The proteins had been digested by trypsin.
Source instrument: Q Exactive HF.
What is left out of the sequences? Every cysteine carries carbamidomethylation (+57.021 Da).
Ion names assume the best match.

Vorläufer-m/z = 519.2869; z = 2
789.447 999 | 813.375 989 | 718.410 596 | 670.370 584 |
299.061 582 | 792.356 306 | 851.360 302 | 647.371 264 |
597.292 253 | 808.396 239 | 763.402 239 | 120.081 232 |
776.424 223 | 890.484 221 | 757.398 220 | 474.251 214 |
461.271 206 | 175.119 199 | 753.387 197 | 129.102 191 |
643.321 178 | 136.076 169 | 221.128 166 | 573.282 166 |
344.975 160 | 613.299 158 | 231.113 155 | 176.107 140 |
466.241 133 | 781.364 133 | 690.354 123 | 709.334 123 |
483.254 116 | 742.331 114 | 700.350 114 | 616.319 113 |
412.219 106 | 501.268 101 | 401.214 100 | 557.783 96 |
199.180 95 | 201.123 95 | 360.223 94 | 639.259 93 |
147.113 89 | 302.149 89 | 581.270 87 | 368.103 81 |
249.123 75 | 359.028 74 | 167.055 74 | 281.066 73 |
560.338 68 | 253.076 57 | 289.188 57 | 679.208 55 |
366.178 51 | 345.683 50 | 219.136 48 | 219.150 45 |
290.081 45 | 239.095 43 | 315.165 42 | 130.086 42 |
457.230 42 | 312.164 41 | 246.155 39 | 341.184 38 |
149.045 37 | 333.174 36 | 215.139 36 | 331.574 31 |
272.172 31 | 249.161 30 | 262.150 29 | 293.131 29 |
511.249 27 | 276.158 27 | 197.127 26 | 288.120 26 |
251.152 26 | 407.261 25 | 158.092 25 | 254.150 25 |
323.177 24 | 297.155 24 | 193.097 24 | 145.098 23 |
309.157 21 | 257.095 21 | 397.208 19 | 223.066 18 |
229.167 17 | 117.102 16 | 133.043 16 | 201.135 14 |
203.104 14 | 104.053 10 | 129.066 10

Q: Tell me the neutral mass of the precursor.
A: Neutral mass: 1036.559 Da; formula: (m/z − 1.00728) × 2.

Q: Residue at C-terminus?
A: K, that is, lysine.

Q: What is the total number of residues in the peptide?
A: A total of 11 residues.

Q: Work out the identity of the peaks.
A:
120.081  immonium F
129.102  y1-H2O
130.086  y1-NH3
147.113  y1
201.123  y2-NH3
221.128  a2
231.113  b2-H2O
249.123  b2
289.188  y3
302.149  b3-H2O
315.165  internal TAAA
360.223  y4
461.271  y5
560.338  y6
647.371  y7
718.410  y8
789.447  y9
890.484  y10

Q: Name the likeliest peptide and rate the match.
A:
1) FTAASVTAAAK, confident

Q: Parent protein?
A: NADP-dependent oxidoreductase domain-containing protein (CHLRE_06g294450v5, A0A2K3DQI7), residues 144 to 154.

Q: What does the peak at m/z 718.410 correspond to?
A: It is y8 at m/z 718.410: the last 8 residues (ASVTAAAK), charge 1+.

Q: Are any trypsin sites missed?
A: No missed sites.

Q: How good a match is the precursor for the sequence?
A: Against the calculated m/z of 519.2849, the error is +3.8 ppm.